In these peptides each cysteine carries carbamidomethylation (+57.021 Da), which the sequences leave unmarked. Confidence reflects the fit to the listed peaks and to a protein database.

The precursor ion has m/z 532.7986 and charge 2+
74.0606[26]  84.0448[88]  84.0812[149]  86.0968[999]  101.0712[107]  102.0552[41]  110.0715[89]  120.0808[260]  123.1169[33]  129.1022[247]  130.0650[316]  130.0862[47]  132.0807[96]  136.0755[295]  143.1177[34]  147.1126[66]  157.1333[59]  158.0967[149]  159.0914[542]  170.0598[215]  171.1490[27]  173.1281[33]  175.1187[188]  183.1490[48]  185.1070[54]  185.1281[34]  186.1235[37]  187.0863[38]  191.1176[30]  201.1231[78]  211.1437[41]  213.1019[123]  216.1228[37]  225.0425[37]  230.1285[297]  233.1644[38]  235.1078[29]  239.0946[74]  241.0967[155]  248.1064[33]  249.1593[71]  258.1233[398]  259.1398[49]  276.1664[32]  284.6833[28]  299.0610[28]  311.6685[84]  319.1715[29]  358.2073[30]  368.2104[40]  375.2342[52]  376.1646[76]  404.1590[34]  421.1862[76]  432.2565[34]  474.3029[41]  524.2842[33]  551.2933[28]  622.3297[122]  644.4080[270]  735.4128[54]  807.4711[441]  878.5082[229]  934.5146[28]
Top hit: WAYLGVVTR (confidence 99%)
Modifications: none
Chemical formula: C51H77N13O12
Calculated monoisotopic mass: 1063.5815 Da
Precursor error: +1.1 ppm
Bonds covered: 7 of 8
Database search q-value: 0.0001
Protein's organism: Coprothermobacter proteolyticus
Marked peaks:
175.1187  y1
276.1664  y2
375.2342  y3
474.3029  y4
644.4080  y6
807.4711  y7
878.5082  y8
258.1233  b2
421.1862  b3
259.1398  y2-NH3
358.2073  y3-NH3
230.1285  a2
524.2842  p-NH3^2
173.1281  int. VT-CO
201.1231  int. VT
235.1078  int. AY
74.0606  imm. T
86.0968  imm. L/I
136.0755  imm. Y
159.0914  imm. W

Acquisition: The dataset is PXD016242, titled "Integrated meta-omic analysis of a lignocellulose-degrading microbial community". Sample details: organism: SEM1b microbial consortium (Ruminiclostridium thermocellum, Coprothermobacter proteolyticus, Methanothermobacter thermautotrophicus and others); material: cells from culture; medium: spruce cellulose medium; time: 13 h. Protease used: trypsin. The fragmentation method was HCD, and the measurements were made on Q Exactive.